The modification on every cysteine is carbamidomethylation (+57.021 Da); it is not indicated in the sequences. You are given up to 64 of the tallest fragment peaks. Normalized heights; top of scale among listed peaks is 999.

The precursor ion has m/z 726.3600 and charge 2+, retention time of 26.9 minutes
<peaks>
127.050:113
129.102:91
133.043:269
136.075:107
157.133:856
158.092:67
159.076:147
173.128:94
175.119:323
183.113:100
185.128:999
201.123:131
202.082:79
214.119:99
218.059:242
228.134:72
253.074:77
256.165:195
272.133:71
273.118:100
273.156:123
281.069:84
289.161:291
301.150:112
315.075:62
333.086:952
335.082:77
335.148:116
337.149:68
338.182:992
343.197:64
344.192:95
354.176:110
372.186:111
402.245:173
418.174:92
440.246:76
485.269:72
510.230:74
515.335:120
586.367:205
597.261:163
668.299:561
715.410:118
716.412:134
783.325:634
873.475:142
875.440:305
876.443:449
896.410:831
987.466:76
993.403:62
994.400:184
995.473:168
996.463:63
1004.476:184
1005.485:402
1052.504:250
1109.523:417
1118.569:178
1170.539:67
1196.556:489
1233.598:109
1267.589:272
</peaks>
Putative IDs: {"ALASGGVLDASGDYR": 0.99}
Modified residues: none | Molecular formula: C61H98N18O23 | Bonds covered: 12 of 14 | From protein: Beta-1,4-glucuronyltransferase 1 (B4GAT1, O43505) | Protein positions: 66-80 | Taxon: Homo sapiens | Order taken from the database: A1-L2, G12-D13
Fragment ions: y1 at 175.12 | y2 at 338.18 | y4 at 510.23 | y5 at 597.26 | y6 at 668.30 | y7 at 783.33 | y8 at 896.41 | y9 at 995.47 | y10 at 1052.50 | y11 at 1109.52 | y12 at 1196.56 | y13 at 1267.59 | b2 at 185.13 | b3 at 256.17 | b4 at 343.20 | y1-17 at 158.09 | a2 at 157.13 | internal AS at 159.08 | internal SGG at 202.08 | internal GGV at 214.12 | internal ASGG at 273.12 | internal SGGV at 301.15 | immonium Y at 136.08

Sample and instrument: The sample analysed here came from Homo sapiens. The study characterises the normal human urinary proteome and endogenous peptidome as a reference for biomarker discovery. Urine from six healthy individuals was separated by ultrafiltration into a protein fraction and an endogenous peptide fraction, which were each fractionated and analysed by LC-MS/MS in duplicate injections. Conditions of this sample: material: urine; clinical group: healthy; extract: protein fraction (ultrafiltration retentate, digested); fraction: fraction 3-5; method: LC-MS/MS, Q Exactive. Fragment ions were generated by HCD.